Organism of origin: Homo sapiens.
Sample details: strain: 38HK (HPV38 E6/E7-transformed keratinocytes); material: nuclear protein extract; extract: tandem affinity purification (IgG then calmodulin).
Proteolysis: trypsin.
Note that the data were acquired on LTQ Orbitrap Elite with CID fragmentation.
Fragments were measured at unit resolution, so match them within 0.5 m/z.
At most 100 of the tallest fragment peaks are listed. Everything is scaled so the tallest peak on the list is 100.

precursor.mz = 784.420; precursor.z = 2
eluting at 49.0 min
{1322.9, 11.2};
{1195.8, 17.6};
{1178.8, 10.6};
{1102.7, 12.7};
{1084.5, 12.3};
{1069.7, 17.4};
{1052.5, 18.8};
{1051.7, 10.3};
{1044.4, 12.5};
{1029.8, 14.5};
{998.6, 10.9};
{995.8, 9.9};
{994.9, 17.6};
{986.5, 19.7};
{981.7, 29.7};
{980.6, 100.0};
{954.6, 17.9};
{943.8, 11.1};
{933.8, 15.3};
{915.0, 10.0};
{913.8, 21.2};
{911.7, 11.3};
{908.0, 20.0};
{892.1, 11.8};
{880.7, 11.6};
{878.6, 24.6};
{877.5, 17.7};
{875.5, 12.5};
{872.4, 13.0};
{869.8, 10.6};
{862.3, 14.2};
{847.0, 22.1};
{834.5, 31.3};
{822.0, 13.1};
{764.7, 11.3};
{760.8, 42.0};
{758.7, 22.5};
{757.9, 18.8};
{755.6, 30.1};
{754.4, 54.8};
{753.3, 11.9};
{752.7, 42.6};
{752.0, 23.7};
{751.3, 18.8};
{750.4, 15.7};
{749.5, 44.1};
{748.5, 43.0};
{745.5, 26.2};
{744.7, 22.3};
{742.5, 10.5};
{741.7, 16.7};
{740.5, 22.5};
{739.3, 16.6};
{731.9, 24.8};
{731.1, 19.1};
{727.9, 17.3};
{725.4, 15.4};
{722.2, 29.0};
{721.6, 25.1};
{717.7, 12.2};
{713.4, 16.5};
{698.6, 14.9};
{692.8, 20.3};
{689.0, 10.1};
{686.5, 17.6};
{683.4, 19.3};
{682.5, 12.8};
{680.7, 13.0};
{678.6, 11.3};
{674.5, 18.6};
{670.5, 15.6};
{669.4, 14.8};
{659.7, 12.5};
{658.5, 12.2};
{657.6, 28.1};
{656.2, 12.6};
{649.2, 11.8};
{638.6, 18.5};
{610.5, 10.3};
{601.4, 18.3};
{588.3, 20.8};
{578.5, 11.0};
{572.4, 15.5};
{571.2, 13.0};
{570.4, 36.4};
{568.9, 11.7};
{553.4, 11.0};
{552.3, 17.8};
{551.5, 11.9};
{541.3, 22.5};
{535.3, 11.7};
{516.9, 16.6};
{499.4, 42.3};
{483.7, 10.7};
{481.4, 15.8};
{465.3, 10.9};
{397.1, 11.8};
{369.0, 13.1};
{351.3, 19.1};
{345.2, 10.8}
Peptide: PSTSSQPILSAPGPTK
Confidence: 90%
Share of listed intensity explained: 18%
From protein: E3 ubiquitin-protein ligase HECTD1 (HECTD1, Q9ULT8)
Peak assignments:
| m/z | ion |
|---|---|
| 980.6 | y10 |
| 499.4 | y5 |
| 570.4 | y6 |
| 981.7 | y10 isotope |
| 657.6 | y7 |
| 588.3 | b6 |
| 1195.8 | y12 |
| 1069.7 | b11 |
| 658.5 | y7 isotope |
| 911.7 | b9 |
| 998.6 | b10 |
| 345.2 | y3 |